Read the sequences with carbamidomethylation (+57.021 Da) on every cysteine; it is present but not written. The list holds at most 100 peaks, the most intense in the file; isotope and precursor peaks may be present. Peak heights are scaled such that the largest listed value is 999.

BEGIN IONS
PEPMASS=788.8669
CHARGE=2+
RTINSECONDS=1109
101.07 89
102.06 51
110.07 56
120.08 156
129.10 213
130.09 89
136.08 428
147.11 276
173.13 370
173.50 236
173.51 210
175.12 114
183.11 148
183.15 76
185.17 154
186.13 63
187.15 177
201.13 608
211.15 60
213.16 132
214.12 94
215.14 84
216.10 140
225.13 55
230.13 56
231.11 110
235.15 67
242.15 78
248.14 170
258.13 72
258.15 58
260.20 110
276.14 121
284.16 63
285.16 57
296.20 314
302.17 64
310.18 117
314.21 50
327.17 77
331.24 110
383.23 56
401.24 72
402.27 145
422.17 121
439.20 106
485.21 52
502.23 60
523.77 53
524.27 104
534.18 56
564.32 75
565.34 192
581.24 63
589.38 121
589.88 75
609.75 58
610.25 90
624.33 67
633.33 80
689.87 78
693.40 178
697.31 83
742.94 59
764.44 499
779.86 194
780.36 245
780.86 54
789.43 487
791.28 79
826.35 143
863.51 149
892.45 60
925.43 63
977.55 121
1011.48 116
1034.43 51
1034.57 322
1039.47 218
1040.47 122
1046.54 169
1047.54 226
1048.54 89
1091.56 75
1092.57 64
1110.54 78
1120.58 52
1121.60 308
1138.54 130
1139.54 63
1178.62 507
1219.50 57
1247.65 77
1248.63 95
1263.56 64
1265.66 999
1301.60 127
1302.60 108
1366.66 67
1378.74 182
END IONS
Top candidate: QFYVNVEEEEYK
How sure: 0.99
Other candidates: none found
Precursor error: +6.3 ppm
Matched intensity: 25%
Organism: Saccharomyces cerevisiae
Order not fixed by the main ion series: Q1-F2
Matched peaks:
136.08: imm Y
147.11: y(1)
780.36: p-H2O 2+ M+1
1039.47: y(8)
129.10: y(1)-H2O
779.86: p-H2O 2+
248.14: a(2)
120.08: imm F
826.35: y(6)
1138.54: y(9)
1301.60: y(10)
1040.47: y(8) M+1
422.17: b(3)-NH3
276.14: b(2)
310.18: y(2)
1302.60: y(10) M+1
439.20: b(3)
130.09: y(1)-NH3
101.07: a(1)
697.31: y(5)
258.13: b(2)-H2O
1139.54: y(9) M+1
925.43: y(7)
780.86: p-H2O 2+ M+2
102.06: imm E

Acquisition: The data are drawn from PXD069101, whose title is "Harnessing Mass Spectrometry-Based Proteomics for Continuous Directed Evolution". The sample was taken from Saccharomyces cerevisiae. Sample conditions: method: nano C18 LC, Orbitrap Fusion DDA, label-free. enzyme=trypsin. Ions fragmented via HCD.